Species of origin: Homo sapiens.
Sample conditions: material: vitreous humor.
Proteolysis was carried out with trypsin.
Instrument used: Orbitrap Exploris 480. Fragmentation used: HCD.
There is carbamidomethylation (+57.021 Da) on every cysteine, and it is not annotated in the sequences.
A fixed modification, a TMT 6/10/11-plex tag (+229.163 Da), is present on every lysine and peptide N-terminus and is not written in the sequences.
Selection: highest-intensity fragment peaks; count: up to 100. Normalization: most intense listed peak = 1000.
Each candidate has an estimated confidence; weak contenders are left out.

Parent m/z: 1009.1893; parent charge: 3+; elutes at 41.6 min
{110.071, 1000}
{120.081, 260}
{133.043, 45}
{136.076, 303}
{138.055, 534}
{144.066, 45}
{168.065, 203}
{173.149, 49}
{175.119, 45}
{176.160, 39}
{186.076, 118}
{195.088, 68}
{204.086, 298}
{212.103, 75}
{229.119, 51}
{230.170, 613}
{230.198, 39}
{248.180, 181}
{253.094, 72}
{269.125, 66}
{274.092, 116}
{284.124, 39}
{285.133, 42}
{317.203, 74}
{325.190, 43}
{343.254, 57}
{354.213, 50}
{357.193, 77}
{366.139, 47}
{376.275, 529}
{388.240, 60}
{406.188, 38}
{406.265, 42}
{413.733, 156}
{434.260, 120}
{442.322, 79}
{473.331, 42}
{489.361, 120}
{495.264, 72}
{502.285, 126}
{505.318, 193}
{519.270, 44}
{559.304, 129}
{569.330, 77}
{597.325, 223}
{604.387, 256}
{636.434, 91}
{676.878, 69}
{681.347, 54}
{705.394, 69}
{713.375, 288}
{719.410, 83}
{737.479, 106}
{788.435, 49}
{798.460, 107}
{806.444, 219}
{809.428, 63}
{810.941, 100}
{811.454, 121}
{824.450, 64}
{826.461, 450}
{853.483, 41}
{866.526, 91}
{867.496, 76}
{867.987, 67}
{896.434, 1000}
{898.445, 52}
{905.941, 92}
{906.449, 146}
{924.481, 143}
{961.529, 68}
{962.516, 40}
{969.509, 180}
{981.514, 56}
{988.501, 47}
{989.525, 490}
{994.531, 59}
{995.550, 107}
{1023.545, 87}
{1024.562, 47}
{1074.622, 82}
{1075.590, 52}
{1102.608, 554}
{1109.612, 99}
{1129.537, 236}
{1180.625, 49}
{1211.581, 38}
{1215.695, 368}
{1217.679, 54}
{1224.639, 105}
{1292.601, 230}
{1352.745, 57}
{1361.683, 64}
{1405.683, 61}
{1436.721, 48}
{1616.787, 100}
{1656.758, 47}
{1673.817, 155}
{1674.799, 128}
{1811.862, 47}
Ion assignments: 110.071 imm. H, 230.170 cleaved tag, 1102.608 b9, 376.275 y1, 989.525 b8, 826.461 b7, 1215.695 b10, 136.076 imm. Y, 713.375 b6, 604.387 y3, 1129.537 y7, 1292.601 y8, 806.444 y5, 505.318 y2, 969.509 y6, 1673.817 y12, 906.449 y13++ isotope, 559.304 b4, 502.285 b3, 1616.787 y11, 810.941 b14++, 905.941 y13++, 719.410 y4, 1074.622 a9, 212.103 PN internal, 317.203 b1, 676.878 b11++, 705.394 b12++, 195.088 HG internal, 961.529 a8, 269.125 NGP internal, 809.428 b7-NH3, 1405.683 y9, 388.240 b2, 1352.745 b11, 229.119 VE internal, 788.435 y5-H2O, 1656.758 y12-NH3, 133.043 imm. C(cam), 1211.581 b20++
Peptide matches:
#1 SANGPGLYLIHGPNLYCYSDVEK (firm, 99%)
Mods: only the fixed ones
Formula: C131[13C]8H211N31[15N]2O40S
Theoretical neutral mass: 3024.5421 Da
Share of listed intensity explained: 55%
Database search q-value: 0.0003
Observed mass: 3024.546 Da
Peptide ends: one end was not made by the enzyme
Residues whose order the peaks leave open: P5-G6, P13-N14